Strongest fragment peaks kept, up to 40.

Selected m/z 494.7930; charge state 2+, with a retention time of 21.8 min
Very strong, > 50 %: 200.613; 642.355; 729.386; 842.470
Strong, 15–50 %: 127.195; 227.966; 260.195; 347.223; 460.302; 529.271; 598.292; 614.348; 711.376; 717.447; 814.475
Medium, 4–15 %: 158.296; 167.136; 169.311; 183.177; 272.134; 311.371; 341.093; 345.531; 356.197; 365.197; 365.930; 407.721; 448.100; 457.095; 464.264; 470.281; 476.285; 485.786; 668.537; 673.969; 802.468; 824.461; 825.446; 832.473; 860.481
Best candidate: RDGTVISLK (99%)
Modifications: none
Mass error: +0.2 ppm
Matched intensity: 52%
Cleavages seen: 6 of 8
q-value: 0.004
Precursor neutral mass: 987.571 Da
Fragment assignments: y_2 = 260.195, y_7 = 717.447, y_8 = 832.473, b_2 = 272.134, b_5 = 529.271, b_6 = 642.355, b_7 = 729.386, b_7^2 = 365.197, b_8 = 842.470, b_7-H2O = 711.376, b_8-H2O = 824.461, b_8-NH3 = 825.446, a_8 = 814.475, p-H2O^2 = 485.786

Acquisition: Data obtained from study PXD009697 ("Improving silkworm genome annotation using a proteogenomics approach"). The sample comes from Bombyx mori. Proteogenomic reannotation of the silkworm genome using about 9.8 million mass spectra pooled from earlier proteomics analyses of many silkworm tissues (silk glands, gonads, head, brain, endocrine glands, hemolymph, fat body, embryo) of domestic silkworm and posterior silk gland of wild silkworm. Spectra were searched to find new genes, splice variants and corrected gene models. Enzymatic digestion was performed using trypsin. Recorded on LTQ Orbitrap.